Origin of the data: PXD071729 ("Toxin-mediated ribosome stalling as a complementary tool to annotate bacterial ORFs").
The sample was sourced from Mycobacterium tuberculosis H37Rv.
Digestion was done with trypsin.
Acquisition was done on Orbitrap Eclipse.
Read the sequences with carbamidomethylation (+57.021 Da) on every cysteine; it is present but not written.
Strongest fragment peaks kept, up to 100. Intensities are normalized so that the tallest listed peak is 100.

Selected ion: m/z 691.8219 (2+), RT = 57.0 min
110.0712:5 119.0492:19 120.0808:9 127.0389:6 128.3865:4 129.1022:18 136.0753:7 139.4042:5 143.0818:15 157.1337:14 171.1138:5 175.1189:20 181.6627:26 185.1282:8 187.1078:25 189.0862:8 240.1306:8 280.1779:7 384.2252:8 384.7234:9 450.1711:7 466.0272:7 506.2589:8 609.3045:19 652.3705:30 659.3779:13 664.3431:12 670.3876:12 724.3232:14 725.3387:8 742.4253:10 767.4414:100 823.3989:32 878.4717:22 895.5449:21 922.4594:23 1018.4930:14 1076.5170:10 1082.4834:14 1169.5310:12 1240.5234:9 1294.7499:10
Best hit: AAASCVVDYGVDR
Estimated probability: 0.99
Other possibilities: none
Mods: only the fixed ones; Monoisotopic mass: 1381.6296 Da; Matched intensity: 25%; Protein: Uncharacterized HTH-type transcriptional regulator Rv2250c (Rv2250c, P9WMC5); Residues: 18-30; Observed mass: 1381.629 Da; Stretches of unproven order: Y9-D12
Explained peaks: 136.0753 -> imm. Y; 143.0818 -> b2; 175.1189 -> y1; 609.3045 -> y5; 724.3232 -> y6; 823.3989 -> y7; 922.4594 -> y8; 1082.4834 -> y9; 1169.5310 -> y10